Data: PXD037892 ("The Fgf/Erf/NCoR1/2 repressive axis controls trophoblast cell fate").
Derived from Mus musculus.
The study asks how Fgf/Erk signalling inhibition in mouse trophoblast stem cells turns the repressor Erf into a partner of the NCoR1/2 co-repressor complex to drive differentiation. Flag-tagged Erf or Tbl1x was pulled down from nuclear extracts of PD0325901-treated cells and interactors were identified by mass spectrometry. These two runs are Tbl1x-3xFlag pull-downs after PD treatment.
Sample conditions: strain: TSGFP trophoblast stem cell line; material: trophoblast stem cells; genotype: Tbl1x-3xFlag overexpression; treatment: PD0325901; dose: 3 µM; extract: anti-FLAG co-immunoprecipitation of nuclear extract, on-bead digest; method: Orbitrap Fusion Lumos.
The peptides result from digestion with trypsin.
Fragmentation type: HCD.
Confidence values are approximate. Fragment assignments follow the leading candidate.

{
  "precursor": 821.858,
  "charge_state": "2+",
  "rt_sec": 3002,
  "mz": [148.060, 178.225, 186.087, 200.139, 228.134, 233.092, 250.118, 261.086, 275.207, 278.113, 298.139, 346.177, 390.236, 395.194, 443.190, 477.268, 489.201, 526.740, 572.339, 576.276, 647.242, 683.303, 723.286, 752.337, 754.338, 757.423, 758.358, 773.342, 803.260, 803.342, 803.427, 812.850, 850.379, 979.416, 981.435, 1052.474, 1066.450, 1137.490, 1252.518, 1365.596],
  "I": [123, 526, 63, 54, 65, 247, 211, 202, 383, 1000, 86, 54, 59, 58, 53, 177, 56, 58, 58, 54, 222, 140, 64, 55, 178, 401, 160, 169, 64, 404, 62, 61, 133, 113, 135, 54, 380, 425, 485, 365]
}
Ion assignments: 278.113 = b2; 1252.518 = y11; 1137.490 = y10; 275.207 = y2; 1066.450 = y9; 1365.596 = y12; 250.118 = a2; 261.086 = b2-NH3; 477.268 = y4; 683.303 = y12++; 850.379 = y7; 979.416 = y8; 228.134 = int(NL); 812.850 = prec-H2O++; 390.236 = y3; 489.201 = b4-NH3; 200.139 = int(NL-CO)
Possible identities: {"YNLDASEEEDSN[Deamidated]KK": 0.98}
Mods: deamidation on N12
Molecular formula: C67H103N17O31
Calculated mass: 1641.7006 Da
Matched intensity: 56%
Bonds covered: 9 of 13
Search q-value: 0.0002
From protein: Zinc finger Ran-binding domain-containing protein 2 (Zranb2, Q9R020)
Residues: 183-196
Species: Mus musculus
Residues the ladder does not order: Y1-N2, E8-D10